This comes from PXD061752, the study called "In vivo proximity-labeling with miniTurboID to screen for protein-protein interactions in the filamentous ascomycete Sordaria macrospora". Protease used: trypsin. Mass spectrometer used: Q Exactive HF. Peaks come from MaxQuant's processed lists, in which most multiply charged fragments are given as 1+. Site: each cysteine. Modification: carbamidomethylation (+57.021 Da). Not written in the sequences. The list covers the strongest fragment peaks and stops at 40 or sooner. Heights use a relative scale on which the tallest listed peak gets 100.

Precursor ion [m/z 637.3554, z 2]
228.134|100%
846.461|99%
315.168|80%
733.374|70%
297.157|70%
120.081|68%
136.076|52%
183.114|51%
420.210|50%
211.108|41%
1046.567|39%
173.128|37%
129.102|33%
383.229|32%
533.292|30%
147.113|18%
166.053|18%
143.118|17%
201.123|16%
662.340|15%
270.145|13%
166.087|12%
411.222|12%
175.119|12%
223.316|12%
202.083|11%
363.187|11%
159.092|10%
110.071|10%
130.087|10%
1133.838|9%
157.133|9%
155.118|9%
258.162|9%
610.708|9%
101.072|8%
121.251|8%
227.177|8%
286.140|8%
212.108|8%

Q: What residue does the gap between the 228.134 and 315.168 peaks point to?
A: Gap of 87.034 observed, consistent with residue mass 87.032 for serine (S).

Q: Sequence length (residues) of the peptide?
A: 12 residues in total.

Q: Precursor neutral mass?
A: The value is 1272.696 Da, the product of (m/z − 1.00728) and 2.

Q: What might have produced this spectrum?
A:
* LNSLLAEIGSEK 99%

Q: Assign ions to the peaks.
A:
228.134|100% b(2)
846.461|99% y(8)
315.168|80% b(3)
733.374|70% y(7)
297.157|70% b(3)-H2O
120.081|68% ?
136.076|52% ?
183.114|51% int. SL-H2O
420.210|50% y(4)
211.108|41% b(2)-NH3
1046.567|39% y(10)
173.128|37% int. SL-CO
129.102|33% y(1)-H2O
383.229|32% ?
533.292|30% y(5)
147.113|18% y(1)
166.053|18% ?
143.118|17% ?
201.123|16% int. SL
662.340|15% y(6)
270.145|13% ?
166.087|12% ?
411.222|12% b(4)-NH3
175.119|12% ?
223.316|12% ?
202.083|11% int. NS
363.187|11% y(3)
159.092|10% ?
110.071|10% ?
130.087|10% y(1)-NH3
1133.838|9% ?
157.133|9% ?
155.118|9% ?
258.162|9% ?
610.708|9% ?
101.072|8% ?
121.251|8% ?
227.177|8% int. LL
286.140|8% ?
212.108|8% ?

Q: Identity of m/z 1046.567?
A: m/z 1046.567: y(10), the last 10 residues (SLLAEIGSEK), charge 1+.